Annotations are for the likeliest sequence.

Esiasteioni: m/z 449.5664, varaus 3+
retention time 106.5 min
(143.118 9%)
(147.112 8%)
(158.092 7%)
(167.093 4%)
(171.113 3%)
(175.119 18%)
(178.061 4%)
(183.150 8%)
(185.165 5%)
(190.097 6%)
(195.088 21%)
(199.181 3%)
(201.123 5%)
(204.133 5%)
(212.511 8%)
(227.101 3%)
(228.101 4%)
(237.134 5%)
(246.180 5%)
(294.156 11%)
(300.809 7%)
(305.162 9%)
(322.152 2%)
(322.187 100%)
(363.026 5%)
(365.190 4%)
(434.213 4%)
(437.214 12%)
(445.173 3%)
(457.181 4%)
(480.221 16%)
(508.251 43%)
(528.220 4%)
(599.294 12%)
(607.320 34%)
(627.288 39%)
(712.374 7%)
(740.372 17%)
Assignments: 322.187 -> y2, 508.251 -> y4, 627.288 -> b6, 607.320 -> y5, 195.088 -> b2, 175.119 -> y1, 740.372 -> b7, 480.221 -> b5, 599.294 -> a6, 437.214 -> y3, 294.156 -> b3, 143.118 -> int. VA-CO, 305.162 -> y2-NH3, 712.374 -> a7, 158.092 -> y1-NH3, 237.134 -> int. HV, 167.093 -> a2, 365.190 -> b4, 171.113 -> int. VA
ID: GHVADFLVADFR (99%)
Share of listed intensity explained: 80%
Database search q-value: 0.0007
From protein: Ketohexokinase (Khk, Q02974)
Position in protein: 66-77
Taxon: Rattus norvegicus
Observed mass: 1345.677 Da

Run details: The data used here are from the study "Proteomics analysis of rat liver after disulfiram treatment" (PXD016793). Organism of origin: Rattus norvegicus. Proteins were cut into peptides with trypsin. For these measurements the instrument was Q Exactive and fragmentation was done by HCD.